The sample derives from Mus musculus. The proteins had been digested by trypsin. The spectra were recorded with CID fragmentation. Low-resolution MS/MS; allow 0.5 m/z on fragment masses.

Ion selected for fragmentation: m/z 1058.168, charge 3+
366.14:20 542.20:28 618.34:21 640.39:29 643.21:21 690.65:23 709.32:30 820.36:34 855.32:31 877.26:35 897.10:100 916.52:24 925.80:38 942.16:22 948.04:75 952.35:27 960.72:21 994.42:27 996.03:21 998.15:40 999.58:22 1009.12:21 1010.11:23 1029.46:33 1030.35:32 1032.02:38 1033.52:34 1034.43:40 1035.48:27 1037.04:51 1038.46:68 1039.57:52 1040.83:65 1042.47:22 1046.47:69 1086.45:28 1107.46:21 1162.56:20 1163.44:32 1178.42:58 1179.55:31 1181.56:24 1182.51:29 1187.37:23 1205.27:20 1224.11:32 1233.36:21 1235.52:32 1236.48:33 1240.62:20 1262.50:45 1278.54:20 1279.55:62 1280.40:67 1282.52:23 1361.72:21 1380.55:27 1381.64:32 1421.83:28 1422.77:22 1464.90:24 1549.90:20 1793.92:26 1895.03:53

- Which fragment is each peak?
  - y5, 542.20
- y6, 709.32
- y9, 1038.46
- y11, 1182.51
- y12, 1279.55
- y12(2+), 640.39
- y13, 1380.55
- y13(2+), 690.65
- y18(2+), 998.15
- y19(2+), 1033.52
- y24(2+), 1278.54
- b3, 618.34
- b5, 820.36
- b7, 994.42
- b8, 1107.46
- b9, 1178.42
- b10, 1235.52
- b11, 1421.83
- b12, 1549.90
- b14(2+), 897.10
- b16(2+), 996.03
- y12-98, 1181.56
- y13-98, 1282.52
- b9 M+1, 1179.55
- b11 M+1, 1422.77

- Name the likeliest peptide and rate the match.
  [TMTpro]-AELAMSSLAGWQNETPSGSLES[Phospho]PAQAR - high, 98%

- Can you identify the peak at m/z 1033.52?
  What appears at m/z 1033.52 is y19(2+), namely the last 19 residues (AGWQNETPSGSLESPAQAR), charge 2+.

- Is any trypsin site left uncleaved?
  No site was missed.

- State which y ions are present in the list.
  y5, y6, y9, y11, y12, y13, y18, y19 and y24.